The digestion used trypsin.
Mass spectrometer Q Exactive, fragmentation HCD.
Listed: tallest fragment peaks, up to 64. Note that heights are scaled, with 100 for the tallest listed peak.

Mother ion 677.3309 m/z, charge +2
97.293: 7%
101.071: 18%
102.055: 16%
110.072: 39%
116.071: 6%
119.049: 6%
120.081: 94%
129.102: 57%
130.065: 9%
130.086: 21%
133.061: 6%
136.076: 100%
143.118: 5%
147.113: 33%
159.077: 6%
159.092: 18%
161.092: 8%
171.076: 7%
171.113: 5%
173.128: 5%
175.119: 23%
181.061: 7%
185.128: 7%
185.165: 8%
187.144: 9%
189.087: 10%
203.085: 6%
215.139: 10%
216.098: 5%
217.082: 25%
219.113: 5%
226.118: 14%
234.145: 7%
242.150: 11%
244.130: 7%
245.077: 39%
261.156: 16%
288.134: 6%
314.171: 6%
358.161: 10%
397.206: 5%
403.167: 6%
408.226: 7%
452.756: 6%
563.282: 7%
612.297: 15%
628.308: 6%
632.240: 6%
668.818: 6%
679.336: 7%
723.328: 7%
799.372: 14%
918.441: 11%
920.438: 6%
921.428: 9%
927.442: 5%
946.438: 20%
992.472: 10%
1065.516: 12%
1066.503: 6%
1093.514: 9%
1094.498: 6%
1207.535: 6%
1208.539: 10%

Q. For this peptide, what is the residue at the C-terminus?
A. It is lysine (K).

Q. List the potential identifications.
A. NRDELNGFFNK
Confidence: very strong

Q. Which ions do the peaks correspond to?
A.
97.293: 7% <none>
101.071: 18% <none>
102.055: 16% <imm(E)>
110.072: 39% <none>
116.071: 6% <none>
119.049: 6% <none>
120.081: 94% <imm(F)>
129.102: 57% <y1-H2O>
130.065: 9% <none>
130.086: 21% <y1-NH3>
133.061: 6% <none>
136.076: 100% <none>
143.118: 5% <none>
147.113: 33% <y1>
159.077: 6% <none>
159.092: 18% <none>
161.092: 8% <none>
171.076: 7% <none>
171.113: 5% <none>
173.128: 5% <none>
175.119: 23% <none>
181.061: 7% <none>
185.128: 7% <none>
185.165: 8% <none>
187.144: 9% <none>
189.087: 10% <none>
203.085: 6% <none>
215.139: 10% <none>
216.098: 5% <none>
217.082: 25% <none>
219.113: 5% <none>
226.118: 14% <none>
234.145: 7% <none>
242.150: 11% <none>
244.130: 7% <y2-NH3>
245.077: 39% <none>
261.156: 16% <y2>
288.134: 6% <none>
314.171: 6% <none>
358.161: 10% <int. DEL>
397.206: 5% <none>
403.167: 6% <none>
408.226: 7% <y3>
452.756: 6% <none>
563.282: 7% <none>
612.297: 15% <none>
628.308: 6% <b5>
632.240: 6% <none>
668.818: 6% <p-NH3(2+)>
679.336: 7% <none>
723.328: 7% <none>
799.372: 14% <b7>
918.441: 11% <a8>
920.438: 6% <none>
921.428: 9% <none>
927.442: 5% <none>
946.438: 20% <b8>
992.472: 10% <none>
1065.516: 12% <y9-H2O>
1066.503: 6% <none>
1093.514: 9% <b9>
1094.498: 6% <none>
1207.535: 6% <b10>
1208.539: 10% <none>

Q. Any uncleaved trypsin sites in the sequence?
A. 1, on the C-terminal side of R2.